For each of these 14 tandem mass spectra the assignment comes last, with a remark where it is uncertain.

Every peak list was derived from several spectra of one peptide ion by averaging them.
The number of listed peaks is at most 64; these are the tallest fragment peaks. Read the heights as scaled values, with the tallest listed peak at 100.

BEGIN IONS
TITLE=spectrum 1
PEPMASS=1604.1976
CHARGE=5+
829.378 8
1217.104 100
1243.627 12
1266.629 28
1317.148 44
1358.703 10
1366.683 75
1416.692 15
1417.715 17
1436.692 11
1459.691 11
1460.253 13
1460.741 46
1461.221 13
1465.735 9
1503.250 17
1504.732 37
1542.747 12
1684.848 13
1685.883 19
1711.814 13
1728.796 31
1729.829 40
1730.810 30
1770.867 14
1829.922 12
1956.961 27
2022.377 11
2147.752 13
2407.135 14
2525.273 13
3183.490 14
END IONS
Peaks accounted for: 1217.104 [y22(2+)], 1266.629 [y23(2+)], 1317.148 [y24(2+)], 1366.683 [y25(2+)], 1503.250 [y28(2+)], 1684.848 [y31(2+)], 1728.796 [b17], 1711.814 [b17-NH3]
Candidates:
#1 STSGGTAALGC[+57.0215]LVKDYFPEPVTVSWNSGALTSGVHTFPAVLQ[+0.9840]SSGLYSLSSVVTVPSSSLGTQTYIC[+57.0215]NVNHKPSNTK (prob. 0.30)
#2 STSGGTAALGC[+57.0215]LVKDYFPEPVTVSWN[+0.9840]SGALTSGVHTFPAVLQSSGLYSLSSVVTVPSSSLGTQTYIC[+57.0215]NVNHKPSNTK (prob. 0.30)
#3 other (prob. 0.40)

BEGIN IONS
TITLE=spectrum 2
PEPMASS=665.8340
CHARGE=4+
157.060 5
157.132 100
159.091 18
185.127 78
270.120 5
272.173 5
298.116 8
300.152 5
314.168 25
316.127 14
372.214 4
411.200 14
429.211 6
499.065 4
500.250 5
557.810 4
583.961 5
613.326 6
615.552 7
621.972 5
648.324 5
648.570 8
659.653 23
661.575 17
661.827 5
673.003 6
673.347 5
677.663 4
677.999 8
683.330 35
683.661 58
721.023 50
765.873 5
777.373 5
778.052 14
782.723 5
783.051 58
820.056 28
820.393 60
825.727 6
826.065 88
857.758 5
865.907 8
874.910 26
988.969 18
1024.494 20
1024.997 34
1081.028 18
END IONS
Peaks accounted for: 557.810 [y9(2+)], 372.214 [y9(3+)], 874.910 [y13(2+)], 988.969 [y15(2+)], 659.653 [y15(3+)], 1024.494 [y16(2+)], 683.330 [y16(3+)], 1081.028 [y17(2+)], 721.023 [y17(3+)], 783.051 [y18(3+)], 826.065 [y19(3+)], 185.127 [b2], 314.168 [b3], 500.250 [b4], 613.326 [b5], 865.907 [y13-H2O(2+)], 157.132 [a2], 661.575 [precursor-NH3(4+)], 298.116 [int. EW-H2O], 300.152 [int. LAD], 316.127 [int. EW], 411.200 [int. LEW-H2O], 429.211 [int. LEW], 159.091 [immonium W], 661.827 [precursor-NH3(4+) M+1], 683.661 [y16(3+) M+1], 1024.997 [y16(2+) M+1]
Candidates:
#1 ALEWLADIW[+15.9949]W[+15.9949]DDKKHYNPSLK (prob. 0.45)
#2 ALEWLADIW[+15.9949]WDDKKH[+15.9949]YNPSLK (prob. 0.15)
#3 ALEWLADIWW[+15.9949]DDKKH[+15.9949]YNPSLK (prob. 0.15)
#4 ALEWLADIW[+15.9949]WDDKKHYNP[+15.9949]SLK (prob. 0.05)
#5 other (prob. 0.20)

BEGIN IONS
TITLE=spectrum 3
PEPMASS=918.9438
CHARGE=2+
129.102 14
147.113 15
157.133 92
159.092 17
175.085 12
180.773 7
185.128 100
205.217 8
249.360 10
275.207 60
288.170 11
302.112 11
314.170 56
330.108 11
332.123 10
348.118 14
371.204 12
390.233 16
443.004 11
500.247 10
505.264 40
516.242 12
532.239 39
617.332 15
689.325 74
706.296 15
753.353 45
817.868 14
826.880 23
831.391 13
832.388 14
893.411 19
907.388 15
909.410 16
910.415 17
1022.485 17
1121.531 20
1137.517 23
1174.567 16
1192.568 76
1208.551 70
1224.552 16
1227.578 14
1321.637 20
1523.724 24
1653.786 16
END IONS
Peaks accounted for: 147.113 [y1], 275.207 [y2], 390.233 [y3], 505.264 [y4], 909.410 [y6], 1022.485 [y7], 1137.517 [y8], 1208.551 [y9], 1321.637 [y10], 1523.724 [y11], 826.880 [y12(2+)], 185.128 [b2], 314.170 [b3], 516.242 [b4], 129.102 [y1-H2O], 689.325 [y5-H2O], 753.353 [y11-H2O(2+)], 817.868 [y12-H2O(2+)], 157.133 [a2], 332.123 [int. EW[+15.9949]], 159.092 [immonium W], 910.415 [y6 M+1]
Candidates:
#1 ALEW[+15.9949]LADIW[+15.9949]W[+15.9949]DDKK (prob. 0.99)
Intensity explained: 66%

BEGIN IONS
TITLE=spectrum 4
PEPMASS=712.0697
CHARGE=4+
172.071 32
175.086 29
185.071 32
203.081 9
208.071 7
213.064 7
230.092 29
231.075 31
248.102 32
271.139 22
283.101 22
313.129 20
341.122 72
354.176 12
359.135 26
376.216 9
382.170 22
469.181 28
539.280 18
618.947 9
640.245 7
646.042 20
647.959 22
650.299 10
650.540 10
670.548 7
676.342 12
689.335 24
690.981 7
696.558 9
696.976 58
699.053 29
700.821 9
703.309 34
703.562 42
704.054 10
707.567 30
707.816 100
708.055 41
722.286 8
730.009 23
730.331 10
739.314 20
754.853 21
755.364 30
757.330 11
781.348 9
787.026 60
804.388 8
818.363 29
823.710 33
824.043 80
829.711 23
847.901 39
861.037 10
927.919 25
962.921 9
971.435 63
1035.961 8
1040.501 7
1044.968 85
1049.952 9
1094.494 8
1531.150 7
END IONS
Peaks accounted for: 376.216 [y3], 539.280 [y4], 676.342 [y5], 1040.501 [y8], 689.335 [y11(2+)], 824.043 [b20(3+)], 707.567 [precursor-H2O(4+)], 707.816 [precursor-NH3(4+)], 708.055 [precursor-NH3(4+) M+1]
Candidates:
#1 WQQGNVFSC[+57.0215]SVM[+43.9898]HEALHNHYTQK (prob. 0.60)
#2 other (prob. 0.40)

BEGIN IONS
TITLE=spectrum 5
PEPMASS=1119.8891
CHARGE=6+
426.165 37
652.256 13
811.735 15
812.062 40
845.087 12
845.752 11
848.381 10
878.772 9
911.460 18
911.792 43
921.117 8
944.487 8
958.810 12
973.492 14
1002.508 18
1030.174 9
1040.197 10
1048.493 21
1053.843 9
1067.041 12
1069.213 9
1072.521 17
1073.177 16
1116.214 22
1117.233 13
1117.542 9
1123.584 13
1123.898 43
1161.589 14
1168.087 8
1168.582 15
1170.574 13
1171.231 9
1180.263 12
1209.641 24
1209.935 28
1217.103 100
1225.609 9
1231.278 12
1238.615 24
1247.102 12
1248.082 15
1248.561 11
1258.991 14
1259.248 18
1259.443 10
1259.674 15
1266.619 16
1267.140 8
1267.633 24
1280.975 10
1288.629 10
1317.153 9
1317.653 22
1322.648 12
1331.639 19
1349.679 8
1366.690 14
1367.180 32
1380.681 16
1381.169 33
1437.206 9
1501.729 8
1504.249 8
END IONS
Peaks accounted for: 1168.582 [y21(2+)], 1217.103 [y22(2+)], 811.735 [y22(3+)], 1266.619 [y23(2+)], 1317.153 [y24(2+)], 1366.690 [y25(2+)], 911.460 [y25(3+)], 944.487 [y26(3+)], 973.492 [y27(3+)], 1002.508 [y28(3+)], 1040.197 [y29(3+)], 1069.213 [y30(3+)], 1123.584 [y31(3+)], 1180.263 [y33(3+)], 426.165 [b3], 652.256 [b5], 848.381 [b7], 1048.493 [b9], 1247.102 [b23(2+)], 1380.681 [b26(2+)], 1437.206 [b27(2+)], 1501.729 [b28(2+)], 1072.521 [y19-H2O(2+)], 1117.542 [b10-H2O], 1322.648 [b25-NH3(2+)], 812.062 [y22(3+) M+1], 911.792 [y25(3+) M+1], 1267.140 [y23(2+) M+1], 1317.653 [y24(2+) M+1], 1367.180 [y25(2+) M+1], 1381.169 [b26(2+) M+1]
Candidates:
#1 DYFPEPVTVSWNSGALTSGVHTFPAVLQ[+0.9840]SSGLYSLSSVVTVPSSSLGTQTYIC[+57.0215]NVNHKPSNTK (prob. 0.55)
#2 DYFPEPVTVSWN[+0.9840]SGALTSGVHTFPAVLQSSGLYSLSSVVTVPSSSLGTQTYIC[+57.0215]NVNHKPSNTK (prob. 0.30)

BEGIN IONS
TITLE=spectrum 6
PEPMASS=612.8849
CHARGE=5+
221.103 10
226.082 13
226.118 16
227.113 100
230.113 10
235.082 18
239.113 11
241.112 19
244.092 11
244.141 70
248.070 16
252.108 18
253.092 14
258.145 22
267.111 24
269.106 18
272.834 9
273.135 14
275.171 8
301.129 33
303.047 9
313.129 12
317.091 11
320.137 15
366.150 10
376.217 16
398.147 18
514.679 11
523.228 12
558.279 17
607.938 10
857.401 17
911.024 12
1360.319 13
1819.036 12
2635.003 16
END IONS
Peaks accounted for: 275.171 [y2], 376.217 [y3], 226.118 [y5(3+)], 244.141 [b2], 558.279 [b4], 857.401 [b7], 258.145 [y2-NH3], 227.113 [b2-NH3]
Candidates:
#1 SRWQQGNVFSC[+57.0215]SVM[+15.9949]HEALHNHYTQK (prob. 0.55)
#2 SRWQQGNVFSC[+57.0215]SVMHEALH[+15.9949]NHYTQK (prob. 0.10)
#3 SRWQQGNVFSC[+57.0215]SVMH[+15.9949]EALHNHYTQK (prob. 0.10)
#4 SRWQQGNVFSC[+57.0215]SVMHEALHNH[+15.9949]YTQK (prob. 0.10)

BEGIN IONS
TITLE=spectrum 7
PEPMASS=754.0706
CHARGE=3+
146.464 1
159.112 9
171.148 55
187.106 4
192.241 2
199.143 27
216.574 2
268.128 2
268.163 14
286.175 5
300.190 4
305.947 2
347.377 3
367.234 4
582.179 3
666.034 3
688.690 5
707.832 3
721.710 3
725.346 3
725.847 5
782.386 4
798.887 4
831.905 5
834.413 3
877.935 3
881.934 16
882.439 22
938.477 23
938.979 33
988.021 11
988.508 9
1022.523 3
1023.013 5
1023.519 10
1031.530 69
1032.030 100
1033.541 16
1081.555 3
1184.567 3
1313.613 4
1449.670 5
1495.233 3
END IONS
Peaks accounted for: 1184.567 [y9], 1449.670 [y11], 725.346 [y11(2+)], 881.934 [y14(2+)], 938.477 [y15(2+)], 988.021 [y16(2+)], 1031.530 [y17(2+)], 199.143 [b2], 286.175 [b3], 1022.523 [y17-H2O(2+)], 1023.013 [y17-NH3(2+)], 268.163 [b3-H2O], 367.234 [b4-H2O], 171.148 [a2], 159.112 [int. VS-CO], 187.106 [int. VS], 300.190 [int. SVL], 725.847 [y11(2+) M+1], 882.439 [y14(2+) M+1], 938.979 [y15(2+) M+1], 988.508 [y16(2+) M+1], 1023.519 [y17-NH3(2+) M+1], 1032.030 [y17(2+) M+1]
Candidates:
#1 VVSVLTVLHQDW[+15.9949]LNGKEYK[+15.9949] (prob. 0.80)
#2 VVSVLTVLH[+15.9949]QDWLNGKEYK[+15.9949] (prob. 0.10)

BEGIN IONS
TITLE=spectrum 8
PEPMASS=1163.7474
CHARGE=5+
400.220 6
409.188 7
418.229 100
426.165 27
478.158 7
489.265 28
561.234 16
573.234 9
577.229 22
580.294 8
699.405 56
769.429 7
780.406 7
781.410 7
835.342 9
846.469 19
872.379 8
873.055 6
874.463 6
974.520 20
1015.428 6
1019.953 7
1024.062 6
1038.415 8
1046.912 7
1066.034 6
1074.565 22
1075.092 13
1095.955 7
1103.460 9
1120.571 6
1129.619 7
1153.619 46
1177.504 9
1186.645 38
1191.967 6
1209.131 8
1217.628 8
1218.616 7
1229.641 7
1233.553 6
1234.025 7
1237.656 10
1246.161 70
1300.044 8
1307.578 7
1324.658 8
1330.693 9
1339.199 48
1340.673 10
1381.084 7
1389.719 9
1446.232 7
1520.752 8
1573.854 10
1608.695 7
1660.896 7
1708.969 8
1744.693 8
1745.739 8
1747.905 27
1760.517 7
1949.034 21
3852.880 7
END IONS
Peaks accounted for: 418.229 [y4], 489.265 [y5], 699.405 [y7], 846.469 [y8], 1129.619 [y11], 1186.645 [y12], 1573.854 [y16], 1660.896 [y17], 1747.905 [y18], 874.463 [y18(2+)], 974.520 [y20(2+)], 1024.062 [y21(2+)], 1074.565 [y22(2+)], 1153.619 [y24(2+)], 769.429 [y24(3+)], 1217.628 [y25(2+)], 1246.161 [y26(2+)], 1339.199 [y27(2+)], 1446.232 [y29(2+)], 577.229 [b5], 1046.912 [b18(2+)], 1103.460 [b19(2+)], 1234.025 [b21(2+)], 1307.578 [b22(2+)], 400.220 [y4-H2O], 1066.034 [y22-NH3(2+)], 1209.131 [y25-NH3(2+)], 1237.656 [y26-NH3(2+)], 1330.693 [y27-NH3(2+)], 1015.428 [b10-NH3], 1038.415 [b18-NH3(2+)], 409.188 [int. FNF], 426.165 [int. YFD], 478.158 [int. TNM[+15.9949]D], 573.234 [int. FYFD]
Candidates:
#1 VTNM[+15.9949]DPADTATYYC[+57.0215]ARDMIFNFYFDVWGQGTTVTVSSASTKGPSVFPLAPSSK (prob. 0.50)
#2 VTNMDPADTATYYC[+57.0215]ARDM[+15.9949]IFNFYFDVWGQGTTVTVSSASTKGPSVFPLAPSSK (prob. 0.35)
#3 other (prob. 0.15)

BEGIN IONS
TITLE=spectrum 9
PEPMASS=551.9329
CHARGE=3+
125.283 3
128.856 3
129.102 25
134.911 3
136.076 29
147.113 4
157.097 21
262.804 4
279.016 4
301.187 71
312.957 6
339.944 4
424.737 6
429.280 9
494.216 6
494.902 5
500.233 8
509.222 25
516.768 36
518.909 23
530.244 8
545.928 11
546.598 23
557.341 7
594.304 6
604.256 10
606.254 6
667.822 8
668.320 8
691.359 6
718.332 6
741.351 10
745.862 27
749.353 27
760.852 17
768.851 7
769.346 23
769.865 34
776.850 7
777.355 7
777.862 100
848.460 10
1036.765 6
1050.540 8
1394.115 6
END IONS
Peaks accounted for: 147.113 [y1], 301.187 [y3], 429.280 [y4], 557.341 [y5], 848.460 [y7], 424.737 [y7(2+)], 1050.540 [y8], 594.304 [y9(2+)], 667.822 [y10(2+)], 749.353 [y11(2+)], 777.862 [y12(2+)], 518.909 [y12(3+)], 157.097 [b2], 604.256 [b5], 745.862 [y12-CH4SO(2+)], 769.346 [y12-NH3(2+)], 129.102 [a2], 545.928 [precursor-H2O(3+)], 136.076 [immonium Y], 668.320 [y10(2+) M+1]
Candidates:
#1 VGYM[+15.9949]HW[+15.9949]YQQKPGK (prob. 0.95)
Intensity explained: 63%

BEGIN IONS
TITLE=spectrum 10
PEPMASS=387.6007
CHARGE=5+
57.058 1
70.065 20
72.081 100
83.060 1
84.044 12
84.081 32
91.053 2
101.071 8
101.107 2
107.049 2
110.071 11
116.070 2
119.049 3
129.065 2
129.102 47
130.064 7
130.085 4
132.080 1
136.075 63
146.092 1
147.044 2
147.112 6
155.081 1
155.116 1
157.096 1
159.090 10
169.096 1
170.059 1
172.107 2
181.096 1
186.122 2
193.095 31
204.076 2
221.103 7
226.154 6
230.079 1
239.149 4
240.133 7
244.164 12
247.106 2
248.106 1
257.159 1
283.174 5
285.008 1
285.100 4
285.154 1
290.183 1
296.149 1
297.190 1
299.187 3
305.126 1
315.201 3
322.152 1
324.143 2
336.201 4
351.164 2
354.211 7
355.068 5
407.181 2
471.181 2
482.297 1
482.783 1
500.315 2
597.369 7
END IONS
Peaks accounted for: 147.112 [y1], 244.164 [y2], 315.201 [y3], 500.315 [y5], 597.369 [y6], 299.187 [y6(2+)], 157.096 [b2], 130.085 [y1-NH3], 226.154 [y2-H2O], 297.190 [y3-H2O], 482.783 [y9-NH3(2+)], 129.102 [a2], 155.081 [int. PG], 169.096 [int. AP], 186.122 [int. GK], 257.159 [int. QK], 283.174 [int. KPG], 285.100 [int. M[+15.9949]H], 296.149 [int. HW-CO], 324.143 [int. HW], 354.211 [int. QKP], 471.181 [int. M[+15.9949]HW], 70.065 [immonium P], 72.081 [immonium V], 84.044 [immonium Q-NH3], 84.081 [immonium K-NH3], 101.071 [immonium Q], 101.107 [immonium K], 110.071 [immonium H], 136.075 [immonium Y], 159.090 [immonium W]
Candidates:
#1 VGYM[+15.9949]HWYQQKPGKAPK (prob. 0.60)
#2 VGYMHW[+15.9949]YQQKPGKAPK (prob. 0.20)
#3 VGYMH[+15.9949]WYQQKPGKAPK (prob. 0.10)

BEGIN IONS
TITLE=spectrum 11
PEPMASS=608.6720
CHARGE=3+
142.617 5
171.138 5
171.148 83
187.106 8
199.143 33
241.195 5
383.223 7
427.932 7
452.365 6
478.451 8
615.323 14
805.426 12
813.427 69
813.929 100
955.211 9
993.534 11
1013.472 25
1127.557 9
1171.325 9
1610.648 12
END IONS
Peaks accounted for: 1013.472 [y8], 813.427 [y14(2+)], 199.143 [b2], 171.148 [a2], 187.106 [int. VS], 813.929 [y14(2+) M+1]
Candidates:
#1 VVSVLTVLHQDWLNGK[+15.9949] (prob. 0.60)
#2 other (prob. 0.40)

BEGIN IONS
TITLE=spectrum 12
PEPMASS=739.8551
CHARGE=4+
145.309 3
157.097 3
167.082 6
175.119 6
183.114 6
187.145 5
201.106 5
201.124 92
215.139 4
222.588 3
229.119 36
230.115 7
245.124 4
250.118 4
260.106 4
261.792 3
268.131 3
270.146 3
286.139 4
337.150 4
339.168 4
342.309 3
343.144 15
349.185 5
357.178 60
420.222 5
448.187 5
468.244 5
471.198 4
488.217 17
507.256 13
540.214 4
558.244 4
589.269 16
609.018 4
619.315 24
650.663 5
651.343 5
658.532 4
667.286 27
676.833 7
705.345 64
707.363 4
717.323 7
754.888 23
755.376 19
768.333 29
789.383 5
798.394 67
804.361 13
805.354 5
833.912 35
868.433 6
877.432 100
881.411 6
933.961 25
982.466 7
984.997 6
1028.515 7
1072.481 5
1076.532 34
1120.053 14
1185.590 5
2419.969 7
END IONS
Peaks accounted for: 175.119 [y1], 349.185 [y3], 420.222 [y4], 507.256 [y5], 667.286 [y6], 768.333 [y7], 881.411 [y8], 982.466 [y9], 619.315 [y11(2+)], 676.833 [y12(2+)], 705.345 [y13(2+)], 754.888 [y14(2+)], 798.394 [y15(2+)], 833.912 [y16(2+)], 877.432 [y17(2+)], 933.961 [y18(2+)], 1076.532 [y21(2+)], 1120.053 [y22(2+)], 229.119 [b2], 357.178 [b3], 488.217 [b4], 589.269 [b5], 245.124 [y2-NH3], 789.383 [y15-H2O(2+)], 868.433 [y17-H2O(2+)], 339.168 [b3-H2O], 471.198 [b4-NH3], 201.124 [a2], 157.097 [int. VG], 187.145 [int. TL-CO], 215.139 [int. TL], 260.106 [int. QM], 268.131 [int. PST-H2O], 286.139 [int. PST]
Candidates:
#1 DIQMTQ[+0.9840]SPSTLSASVGDRVTITC[+57.0215]SASSR (prob. 0.99)
Intensity explained: 81%

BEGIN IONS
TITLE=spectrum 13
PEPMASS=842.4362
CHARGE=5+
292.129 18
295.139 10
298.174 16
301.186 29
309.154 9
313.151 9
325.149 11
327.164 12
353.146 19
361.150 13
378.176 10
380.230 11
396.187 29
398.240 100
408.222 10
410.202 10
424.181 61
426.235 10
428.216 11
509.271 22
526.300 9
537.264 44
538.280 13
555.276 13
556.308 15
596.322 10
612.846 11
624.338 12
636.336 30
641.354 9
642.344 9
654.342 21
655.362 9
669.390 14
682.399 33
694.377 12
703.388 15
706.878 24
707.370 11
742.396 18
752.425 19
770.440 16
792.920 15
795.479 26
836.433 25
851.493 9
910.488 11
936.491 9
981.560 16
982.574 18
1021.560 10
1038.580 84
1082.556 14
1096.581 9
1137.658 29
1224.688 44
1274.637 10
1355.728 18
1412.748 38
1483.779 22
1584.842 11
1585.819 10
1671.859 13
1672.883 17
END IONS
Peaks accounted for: 301.186 [y3], 398.240 [y4], 526.300 [y5], 682.399 [y6], 795.479 [y7], 981.560 [y8], 1038.580 [y9], 1137.658 [y10], 1224.688 [y11], 612.846 [y11(2+)], 1355.728 [y12], 1412.748 [y13], 706.878 [y13(2+)], 1483.779 [y14], 742.396 [y14(2+)], 1584.842 [y15], 792.920 [y15(2+)], 1671.859 [y16], 836.433 [y16(2+)], 936.491 [y18(2+)], 555.276 [b6], 654.342 [b7], 380.230 [y4-H2O], 509.271 [y5-NH3], 1021.560 [y9-NH3], 353.146 [b4-H2O], 424.181 [b5-H2O], 537.264 [b6-H2O], 636.336 [b7-H2O], 596.322 [b12-H2O(2+)], 703.388 [b14-H2O(2+)], 292.129 [int. FSG], 309.154 [int. PTQ-H2O], 313.151 [int. SGPA], 327.164 [int. PTQ], 361.150 [int. TAGM], 428.216 [int. PTQT], 642.344 [int. PTQTLT], 707.370 [y13(2+) M+1], 982.574 [y8 M+1], 1585.819 [y15 M+1], 1672.883 [y16 M+1]
Candidates:
#1 ESGPALVKPTQTLTLTC[+57.0215]TFSGFSLSTAGMSVGWIRQPPGK (prob. 0.90)
Intensity explained: 78%

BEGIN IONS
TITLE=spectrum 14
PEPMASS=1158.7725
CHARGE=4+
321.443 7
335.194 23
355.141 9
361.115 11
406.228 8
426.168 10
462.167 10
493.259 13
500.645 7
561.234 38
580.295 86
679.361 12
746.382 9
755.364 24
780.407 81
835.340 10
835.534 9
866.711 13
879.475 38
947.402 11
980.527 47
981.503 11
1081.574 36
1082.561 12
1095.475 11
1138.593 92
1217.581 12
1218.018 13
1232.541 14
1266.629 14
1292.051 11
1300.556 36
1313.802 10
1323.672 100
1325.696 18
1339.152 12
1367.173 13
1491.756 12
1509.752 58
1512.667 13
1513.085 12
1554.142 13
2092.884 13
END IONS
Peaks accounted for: 335.194 [y3], 406.228 [y4], 493.259 [y5], 580.295 [y6], 679.361 [y7], 780.407 [y8], 879.475 [y9], 980.527 [y10], 1081.574 [y11], 1138.593 [y12], 1323.672 [y14], 1509.752 [y15], 561.234 [b5], 1095.475 [b19(2+)], 1491.756 [y15-H2O], 746.382 [y15-H2O(2+)], 361.115 [int. NMD], 426.168 [int. N[+0.9840]FY], 462.167 [int. TNMD], 1082.561 [y11 M+1]
Candidates:
#1 VTNMDPADTATYYC[+57.0215]ARDMIFN[+0.9840]FYFDVWGQGTTVTVSSASTK (prob. 0.55)
#2 VTNMDPADTATYYC[+57.0215]AR[+0.9840]DMIFNFYFDVWGQGTTVTVSSASTK (prob. 0.35)
#3 other (prob. 0.10)

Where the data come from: Which fragmentation method? HCD.